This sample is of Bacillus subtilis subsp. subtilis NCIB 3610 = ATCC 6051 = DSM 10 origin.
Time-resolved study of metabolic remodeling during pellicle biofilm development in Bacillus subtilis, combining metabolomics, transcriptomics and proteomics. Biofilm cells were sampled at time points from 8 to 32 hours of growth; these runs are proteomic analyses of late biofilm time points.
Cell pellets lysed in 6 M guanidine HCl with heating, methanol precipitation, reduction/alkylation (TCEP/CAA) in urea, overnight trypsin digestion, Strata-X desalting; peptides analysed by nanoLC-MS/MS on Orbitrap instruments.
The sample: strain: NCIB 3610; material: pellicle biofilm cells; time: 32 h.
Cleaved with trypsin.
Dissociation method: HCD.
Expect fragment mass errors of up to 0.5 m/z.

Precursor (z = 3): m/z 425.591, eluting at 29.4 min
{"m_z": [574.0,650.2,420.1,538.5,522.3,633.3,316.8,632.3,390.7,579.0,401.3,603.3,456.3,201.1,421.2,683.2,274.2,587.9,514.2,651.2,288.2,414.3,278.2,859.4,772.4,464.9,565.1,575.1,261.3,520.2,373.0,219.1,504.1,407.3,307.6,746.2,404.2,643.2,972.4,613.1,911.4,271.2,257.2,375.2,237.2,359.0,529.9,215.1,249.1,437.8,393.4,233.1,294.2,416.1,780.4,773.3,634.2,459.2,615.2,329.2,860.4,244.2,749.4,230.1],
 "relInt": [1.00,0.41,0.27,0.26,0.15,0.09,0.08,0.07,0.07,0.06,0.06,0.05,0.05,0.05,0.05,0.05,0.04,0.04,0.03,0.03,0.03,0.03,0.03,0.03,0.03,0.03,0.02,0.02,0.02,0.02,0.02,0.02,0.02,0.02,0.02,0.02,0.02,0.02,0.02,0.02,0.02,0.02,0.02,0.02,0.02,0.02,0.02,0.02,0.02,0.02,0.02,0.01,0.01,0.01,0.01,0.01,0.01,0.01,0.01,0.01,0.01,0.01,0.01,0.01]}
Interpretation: KAFREEILIR (secure, 99%)
Mods: none
Explained intensity: 44%
Bonds covered: 8 of 9
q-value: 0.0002
Source protein: ATP-dependent protease PrkA (prkA, P39134)
Stretches of unproven order: I9-R10
Marked peaks: 201.1 = y3++, 288.2 = y2, 316.8 = b5++, 401.3 = y3, 464.9 = y7++, 514.2 = y4, 538.5 = y8++, 574.0 = y9++, 632.3 = b5, 772.4 = y6, 773.3 = y6 13C